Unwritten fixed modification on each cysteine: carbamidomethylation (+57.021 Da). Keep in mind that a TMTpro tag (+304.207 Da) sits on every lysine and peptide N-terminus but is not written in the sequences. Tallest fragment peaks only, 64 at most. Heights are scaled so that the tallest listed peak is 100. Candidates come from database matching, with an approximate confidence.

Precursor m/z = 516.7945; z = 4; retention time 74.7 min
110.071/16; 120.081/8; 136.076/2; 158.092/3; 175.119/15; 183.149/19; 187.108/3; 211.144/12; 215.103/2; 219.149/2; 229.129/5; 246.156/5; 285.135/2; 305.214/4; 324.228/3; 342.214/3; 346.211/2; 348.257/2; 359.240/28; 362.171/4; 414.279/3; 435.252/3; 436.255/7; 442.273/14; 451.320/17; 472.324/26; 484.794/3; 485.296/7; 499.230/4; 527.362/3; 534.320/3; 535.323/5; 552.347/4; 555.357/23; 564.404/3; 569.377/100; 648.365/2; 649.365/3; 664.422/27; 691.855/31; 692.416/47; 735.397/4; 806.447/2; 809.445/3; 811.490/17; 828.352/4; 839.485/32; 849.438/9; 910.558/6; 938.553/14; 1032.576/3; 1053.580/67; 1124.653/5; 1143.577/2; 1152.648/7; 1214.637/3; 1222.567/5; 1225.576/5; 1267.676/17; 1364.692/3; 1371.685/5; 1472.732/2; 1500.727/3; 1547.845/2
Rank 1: HLHFVDVDDLPIIAR - very strong, 99%
PTMs: only the fixed ones
Formula: C89[13C]7H151N23[15N]2O25
Monoisotopic mass: 2063.1488 Da
Explained intensity: 84%
Backbone bonds with an ion: 14 of 14
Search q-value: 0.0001
Source protein: von Willebrand factor A domain-containing protein 1 (Vwa1, Q642A6)
Measured neutral mass: 2063.149 Da
Order taken from the database: none
Matched peaks: {"y5": 569.377, "b6": 1053.580, "b3": 692.416, "b4": 839.485, "b9 2+": 691.855, "y3": 359.240, "a3": 664.422, "y4": 472.324, "b2": 555.357, "internal LP-CO": 183.149, "a4": 811.490, "b8": 1267.676, "immonium H": 110.071, "y1": 175.119, "b1": 442.273, "b5": 938.553, "internal LP": 211.144, "immonium F": 120.081, "b7": 1152.648, "a5": 910.558, "y2-NH3": 229.129, "y2": 246.156, "a7": 1124.653, "whole tag": 305.214, "internal FVD": 362.171, "y5-NH3": 552.347, "internal HFVD": 499.230, "y3-NH3": 342.214, "internal LPI": 324.228, "internal VD-CO": 187.108, "precursor 2+": 1032.576, "b9-H2O": 1364.692, "a2": 527.362, "y1-NH3": 158.092, "a1": 414.279, "internal HF": 285.135, "internal VD": 215.103}

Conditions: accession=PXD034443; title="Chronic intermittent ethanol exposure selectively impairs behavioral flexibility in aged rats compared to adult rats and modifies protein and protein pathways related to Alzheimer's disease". The sample was prepared from Rattus norvegicus. The sample: material: hippocampus; time: aged (70 weeks old at start); tmt mix: ethanol gavage and water gavage rats; fraction: 3. The digest was prepared with trypsin. Note that the instrument was Q Exactive HF.